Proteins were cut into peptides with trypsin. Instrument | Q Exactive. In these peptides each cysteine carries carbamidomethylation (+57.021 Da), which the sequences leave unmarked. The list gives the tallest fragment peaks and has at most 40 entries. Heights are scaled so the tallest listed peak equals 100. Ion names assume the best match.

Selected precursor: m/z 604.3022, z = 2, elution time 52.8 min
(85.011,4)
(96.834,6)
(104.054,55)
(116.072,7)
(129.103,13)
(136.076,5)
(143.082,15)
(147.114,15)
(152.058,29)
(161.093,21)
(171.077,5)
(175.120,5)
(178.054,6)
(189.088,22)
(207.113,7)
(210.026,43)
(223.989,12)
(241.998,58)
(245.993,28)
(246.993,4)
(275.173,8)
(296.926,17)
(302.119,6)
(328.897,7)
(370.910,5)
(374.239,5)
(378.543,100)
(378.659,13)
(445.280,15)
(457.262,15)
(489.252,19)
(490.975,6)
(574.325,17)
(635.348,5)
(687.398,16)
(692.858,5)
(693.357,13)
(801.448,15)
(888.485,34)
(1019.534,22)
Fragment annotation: 147.114 y1, 275.173 y2, 374.239 y3, 445.280 y4, 574.325 y5, 687.398 y6, 801.448 y7, 888.485 y8, 1019.534 y9, 189.088 b2, 129.103 y1-H2O, 171.077 b2-H2O, 302.119 b3-H2O, 161.093 a2, 104.054 Imm-M
Proposed sequence: STMSNLEAVQK
Est. probability: 99%
PTMs: none
Share of listed intensity explained: 38%
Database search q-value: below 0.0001
Observed mass: 1206.590 Da